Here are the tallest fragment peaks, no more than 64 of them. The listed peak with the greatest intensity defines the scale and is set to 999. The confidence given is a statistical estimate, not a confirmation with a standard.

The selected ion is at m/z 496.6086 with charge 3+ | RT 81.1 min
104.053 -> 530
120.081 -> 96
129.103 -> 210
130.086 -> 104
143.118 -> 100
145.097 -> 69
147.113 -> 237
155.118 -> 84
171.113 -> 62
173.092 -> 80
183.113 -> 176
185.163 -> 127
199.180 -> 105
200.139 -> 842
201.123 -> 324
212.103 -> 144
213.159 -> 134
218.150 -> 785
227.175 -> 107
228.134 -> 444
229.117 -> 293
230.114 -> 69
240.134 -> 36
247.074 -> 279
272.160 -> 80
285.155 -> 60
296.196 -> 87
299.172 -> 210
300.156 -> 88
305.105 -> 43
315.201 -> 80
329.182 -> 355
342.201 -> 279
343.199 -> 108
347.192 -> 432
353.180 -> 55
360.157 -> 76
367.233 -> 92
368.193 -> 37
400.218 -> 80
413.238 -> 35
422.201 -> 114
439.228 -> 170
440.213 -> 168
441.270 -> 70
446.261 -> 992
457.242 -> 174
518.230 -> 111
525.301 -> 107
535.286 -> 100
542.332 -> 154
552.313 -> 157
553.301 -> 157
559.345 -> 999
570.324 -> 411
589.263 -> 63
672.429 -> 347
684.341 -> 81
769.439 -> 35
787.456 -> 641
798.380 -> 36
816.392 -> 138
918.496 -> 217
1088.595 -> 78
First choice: NLATGLMDLLVEAK
Estimated probability: 99%
Intensity explained: 90%; Bond coverage: 12 of 13; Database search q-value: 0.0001; Neutral mass: 1486.804 Da
Identified fragments:
104.053 -> 530 imm M
120.081 -> 96 none
129.103 -> 210 y1-H2O
130.086 -> 104 y1-NH3
143.118 -> 100 GL-CO internal
145.097 -> 69 AT-CO internal
147.113 -> 237 y1
155.118 -> 84 none
171.113 -> 62 GL internal
173.092 -> 80 AT internal
183.113 -> 176 none
185.163 -> 127 LV-CO internal
199.180 -> 105 LL-CO internal
200.139 -> 842 a2
201.123 -> 324 y2-NH3
212.103 -> 144 ATG-H2O internal
213.159 -> 134 LV internal
218.150 -> 785 y2
227.175 -> 107 LL internal
228.134 -> 444 b2
229.117 -> 293 DL internal
230.114 -> 69 ATG internal
240.134 -> 36 none
247.074 -> 279 MD internal
272.160 -> 80 TGL internal
285.155 -> 60 none
296.196 -> 87 none
299.172 -> 210 b3
300.156 -> 88 VEA internal
305.105 -> 43 none
315.201 -> 80 none
329.182 -> 355 y3-H2O
342.201 -> 279 DLL internal
343.199 -> 108 LATG internal
347.192 -> 432 y3
353.180 -> 55 none
360.157 -> 76 LMD internal
367.233 -> 92 none
368.193 -> 37 none
400.218 -> 80 b4
413.238 -> 35 LVEA internal
422.201 -> 114 none
439.228 -> 170 b5-H2O
440.213 -> 168 b5-NH3
441.270 -> 70 DLLV internal
446.261 -> 992 y4
457.242 -> 174 b5
518.230 -> 111 none
525.301 -> 107 none
535.286 -> 100 none
542.332 -> 154 a6
552.313 -> 157 b6-H2O
553.301 -> 157 b6-NH3
559.345 -> 999 y5
570.324 -> 411 b6
589.263 -> 63 none
672.429 -> 347 y6
684.341 -> 81 b7-NH3
769.439 -> 35 y7-H2O
787.456 -> 641 y7
798.380 -> 36 b8-H2O
816.392 -> 138 b8
918.496 -> 217 y8
1088.595 -> 78 y10

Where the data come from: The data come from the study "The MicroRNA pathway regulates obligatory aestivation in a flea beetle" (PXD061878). The sample was taken from Psylliodes chrysocephalus. Experimental condition: material: whole body, adult females (pool of 4). The digest was prepared with trypsin. The measurements used Q Exactive as the mass spectrometer and HCD for fragmentation.